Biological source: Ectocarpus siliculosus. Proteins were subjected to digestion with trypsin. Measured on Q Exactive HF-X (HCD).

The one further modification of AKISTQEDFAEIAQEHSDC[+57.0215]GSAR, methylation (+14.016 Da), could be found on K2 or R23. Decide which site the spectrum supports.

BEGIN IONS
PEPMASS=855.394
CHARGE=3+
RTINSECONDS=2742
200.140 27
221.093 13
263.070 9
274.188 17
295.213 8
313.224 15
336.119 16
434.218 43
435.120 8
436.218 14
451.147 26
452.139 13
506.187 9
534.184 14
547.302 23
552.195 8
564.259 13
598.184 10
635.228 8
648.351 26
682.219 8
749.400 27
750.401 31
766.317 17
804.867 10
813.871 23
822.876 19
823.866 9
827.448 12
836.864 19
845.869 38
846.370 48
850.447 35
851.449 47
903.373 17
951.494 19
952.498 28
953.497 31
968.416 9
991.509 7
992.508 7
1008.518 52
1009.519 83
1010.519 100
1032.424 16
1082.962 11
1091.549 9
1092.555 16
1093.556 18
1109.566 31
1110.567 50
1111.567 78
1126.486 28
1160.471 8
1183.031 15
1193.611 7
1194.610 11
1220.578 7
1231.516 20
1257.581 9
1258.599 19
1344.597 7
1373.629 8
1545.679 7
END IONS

With the modification at R23, the peptide reads AKISTQEDFAEIAQEHSDC[+57.0215]GSAR[+14.0157]. With the modification on R23 there is a fit to b_2 at 200.140, y_15²⁺ at 846.370 and y_20²⁺ at 1126.486; with it on K2 there is not.

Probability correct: 0.99
Labelled peaks: [(200.140, "b_2"), (295.213, "b_3-H2O"), (313.224, "b_3"), (564.259, "y_5"), (766.317, "y_7"), (822.876, "b_15-NH3²⁺"), (846.370, "y_15²⁺"), (903.373, "y_8"), (968.416, "y_17²⁺"), (1032.424, "y_9"), (1082.962, "y_19²⁺"), (1091.549, "b_10"), (1126.486, "y_20²⁺"), (1160.471, "y_10"), (1183.031, "y_21²⁺"), (1220.578, "b_11"), (1231.516, "y_11"), (1344.597, "y_12")]
Likely co-fragmented peptide: YGDDM[+15.9949]TGTTTTLC[+57.0215]VR, 2+, precursor 853.87. Ions: b_2 221.093, y_2 274.188, b_3 336.119, y_3 434.218, b_4 451.147, y_4 547.302, b_5 598.184, y_5 648.351, y_6 749.400, y_7 850.447, y_8 951.494, y_9 1008.518, y_10 1109.566